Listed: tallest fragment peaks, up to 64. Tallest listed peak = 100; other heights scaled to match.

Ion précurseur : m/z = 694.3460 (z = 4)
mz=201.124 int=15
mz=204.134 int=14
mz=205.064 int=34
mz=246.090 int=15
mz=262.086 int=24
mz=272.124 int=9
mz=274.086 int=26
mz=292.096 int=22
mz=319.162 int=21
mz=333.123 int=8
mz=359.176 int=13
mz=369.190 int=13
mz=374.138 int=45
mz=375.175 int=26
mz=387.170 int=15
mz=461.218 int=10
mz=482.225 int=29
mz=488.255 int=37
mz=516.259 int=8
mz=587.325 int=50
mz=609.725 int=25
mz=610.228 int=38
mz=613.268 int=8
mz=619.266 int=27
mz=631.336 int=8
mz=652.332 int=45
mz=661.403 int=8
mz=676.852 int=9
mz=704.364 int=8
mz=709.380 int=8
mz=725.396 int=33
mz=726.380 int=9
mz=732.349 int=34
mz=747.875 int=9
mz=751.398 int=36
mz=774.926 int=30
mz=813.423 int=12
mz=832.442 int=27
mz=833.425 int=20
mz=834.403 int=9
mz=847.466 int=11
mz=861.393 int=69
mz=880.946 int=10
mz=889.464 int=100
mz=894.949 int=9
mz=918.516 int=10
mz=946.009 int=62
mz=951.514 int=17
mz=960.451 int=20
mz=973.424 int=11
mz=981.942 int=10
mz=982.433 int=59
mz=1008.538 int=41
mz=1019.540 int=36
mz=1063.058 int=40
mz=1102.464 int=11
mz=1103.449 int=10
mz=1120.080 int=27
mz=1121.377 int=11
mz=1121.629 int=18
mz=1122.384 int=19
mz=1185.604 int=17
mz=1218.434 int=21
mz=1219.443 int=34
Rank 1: GM(ox)SIMNSFINDVFERVAGESGKLTR
Posterior probability: 99%
Competing matches: none close
PTMs: oxidation on M2; Molecular formula: C118H192N34O39S2; Theoretical neutral mass: 2773.3527 Da; Error: +0.8 ppm; Explained intensity: 34%; Bonds covered: 13 of 24; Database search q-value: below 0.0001; Source protein: Histone H2B (Esi_0037_0094, D7FWI8); Species: Ectocarpus siliculosus; Precursor neutral mass: 2773.355 Da; Stretches of unproven order: G1-M2, F13-A17, G18-E19, S20-R25
Peak identities:
- 205.06: b2+
- 274.09: b3-H2O+
- 292.10: b3+
- 333.12: int. MNS
- 359.18: int. IMN
- 387.17: b4-H2O+
- 661.40: y6+
- 725.40: y13++
- 774.93: y14++
- 832.44: y15++
- 847.47: y8+
- 880.95: y16-NH3++
- 889.46: y16++
- 946.01: y17++
- 1019.54: y18++
- 1063.06: y19++
- 1120.08: y20++
- 1185.60: y21++

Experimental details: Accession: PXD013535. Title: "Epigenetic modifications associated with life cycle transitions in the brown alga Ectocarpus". The biological material was derived from Ectocarpus siliculosus. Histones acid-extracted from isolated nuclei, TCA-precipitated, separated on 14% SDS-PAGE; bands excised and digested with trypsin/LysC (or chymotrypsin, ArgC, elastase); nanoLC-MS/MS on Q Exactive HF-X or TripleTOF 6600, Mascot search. For digestion, trypsin was used. Peptides were fragmented with HCD and the spectra were recorded on Q Exactive HF-X.